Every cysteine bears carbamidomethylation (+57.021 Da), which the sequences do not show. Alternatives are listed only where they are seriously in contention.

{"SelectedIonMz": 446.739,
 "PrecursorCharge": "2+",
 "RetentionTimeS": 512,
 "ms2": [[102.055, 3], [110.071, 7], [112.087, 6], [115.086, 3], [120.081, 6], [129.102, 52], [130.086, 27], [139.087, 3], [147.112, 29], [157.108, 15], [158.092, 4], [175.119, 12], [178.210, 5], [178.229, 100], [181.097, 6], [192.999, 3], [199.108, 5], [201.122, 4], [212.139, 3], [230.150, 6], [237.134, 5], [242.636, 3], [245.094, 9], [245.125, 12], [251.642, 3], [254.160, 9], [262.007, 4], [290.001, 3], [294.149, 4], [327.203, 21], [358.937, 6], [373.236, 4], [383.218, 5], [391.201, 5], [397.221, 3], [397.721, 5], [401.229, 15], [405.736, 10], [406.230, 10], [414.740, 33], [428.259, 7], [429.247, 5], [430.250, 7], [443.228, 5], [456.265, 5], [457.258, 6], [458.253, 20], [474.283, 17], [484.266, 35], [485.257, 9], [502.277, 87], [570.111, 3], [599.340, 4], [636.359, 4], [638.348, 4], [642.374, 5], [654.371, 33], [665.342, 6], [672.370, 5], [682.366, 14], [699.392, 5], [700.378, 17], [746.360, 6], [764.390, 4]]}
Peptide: RPFTPM[Oxidation]K, probability 99%
Formula: C40H65N11O10S
Monoisotopic mass: 891.4637 Da
Cleavages seen: 5 of 6
Residues whose order the peaks leave open: R1-P2
Fragment annotation:
- imm R-NH3, 112.087
- imm F, 120.081
- y1-H2O, 129.102
- y1-NH3, 130.086
- y1, 147.112
- y2-CH4SO, 230.150
- b2-NH3, 237.134
- b4-H2O++, 242.636
- b4++, 251.642
- b2, 254.160
- y2, 294.149
- y3-CH4SO, 327.203
- a3, 373.236
- b3-H2O, 383.218
- y3, 391.201
- b3, 401.229
- p-CH4SO++, 414.740
- PFTP internal, 443.228
- a4, 474.283
- b4-H2O, 484.266
- b4-NH3, 485.257
- b4, 502.277
- y6-CH4SO, 672.370
- b6-CH4SO, 682.366
- b6, 746.360

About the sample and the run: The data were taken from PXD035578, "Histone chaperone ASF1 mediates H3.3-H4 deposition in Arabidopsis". The biological source of the sample is Arabidopsis thaliana. The sample: strain: Col-0; method: IP-MS, 140 min gradient, Orbitrap. The proteins were cleaved with trypsin. The experiment used HCD for fragmentation.